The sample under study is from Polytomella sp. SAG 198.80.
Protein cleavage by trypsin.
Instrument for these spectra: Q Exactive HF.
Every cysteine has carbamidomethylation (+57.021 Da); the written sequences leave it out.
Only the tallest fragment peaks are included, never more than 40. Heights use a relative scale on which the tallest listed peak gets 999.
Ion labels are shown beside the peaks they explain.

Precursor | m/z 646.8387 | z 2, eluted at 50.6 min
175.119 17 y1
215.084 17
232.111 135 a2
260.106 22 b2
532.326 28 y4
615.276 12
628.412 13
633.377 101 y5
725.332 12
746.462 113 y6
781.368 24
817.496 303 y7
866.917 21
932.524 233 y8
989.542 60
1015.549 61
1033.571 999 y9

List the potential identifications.
CVTDALTMLIR
Reliability: high
Could also be: none found

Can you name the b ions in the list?
b2.

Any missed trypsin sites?
No site was missed.

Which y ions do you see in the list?
y1, y4, y5, y6, y7, y8 and y9.

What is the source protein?
Glutamine amidotransferase type-2 domain-containing protein (PPAR00522_LOCUS19650, A0A7S0VRE8, Polytomella parva), residues 107 to 117 (shared; other genes: 2).